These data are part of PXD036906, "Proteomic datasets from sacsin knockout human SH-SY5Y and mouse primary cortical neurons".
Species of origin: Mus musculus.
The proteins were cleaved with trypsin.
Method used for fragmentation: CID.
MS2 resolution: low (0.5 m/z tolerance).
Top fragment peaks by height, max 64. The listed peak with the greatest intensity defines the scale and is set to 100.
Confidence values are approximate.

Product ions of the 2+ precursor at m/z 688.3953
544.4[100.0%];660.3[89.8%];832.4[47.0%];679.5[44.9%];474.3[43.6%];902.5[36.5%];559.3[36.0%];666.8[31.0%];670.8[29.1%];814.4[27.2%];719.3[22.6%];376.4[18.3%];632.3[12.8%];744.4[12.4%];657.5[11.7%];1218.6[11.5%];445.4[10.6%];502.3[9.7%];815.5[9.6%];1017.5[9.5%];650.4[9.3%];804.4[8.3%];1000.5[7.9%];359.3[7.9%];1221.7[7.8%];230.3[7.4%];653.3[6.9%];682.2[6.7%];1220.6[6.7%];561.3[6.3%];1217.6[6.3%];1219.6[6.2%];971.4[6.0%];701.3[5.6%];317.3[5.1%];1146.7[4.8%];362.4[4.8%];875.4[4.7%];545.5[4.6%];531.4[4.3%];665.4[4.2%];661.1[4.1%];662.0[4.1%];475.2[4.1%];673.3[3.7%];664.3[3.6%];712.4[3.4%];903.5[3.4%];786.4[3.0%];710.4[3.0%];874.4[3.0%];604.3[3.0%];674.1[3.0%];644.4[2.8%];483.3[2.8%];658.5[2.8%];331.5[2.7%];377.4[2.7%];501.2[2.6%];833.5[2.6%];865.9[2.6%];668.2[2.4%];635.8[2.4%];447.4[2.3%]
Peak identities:
mz,ion
376.4,y1
377.4,y1 iso1
447.4,y2
474.3,b2
475.2,b2 iso1
544.4,y3
545.5,y3 iso1
561.3,b3
604.3,a4
632.3,b4
657.5,y4
658.5,y4 iso1
679.5,parent-H2O(2+)
701.3,b5-H2O
719.3,b5
744.4,y5
804.4,a6
814.4,b6-H2O
815.5,y6
832.4,b6
833.5,b6 iso1
902.5,y7
903.5,y7 iso1
1017.5,y8
Assignment: [TMT6plex]-EDSASIPAK[TMT6plex] (prob. 0.99)
Calculated monoisotopic mass: 1374.7760 Da
Mass error: +0.0 ppm
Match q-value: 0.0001
Observed mass: 1374.776 Da
Order not fixed by the main ion series: none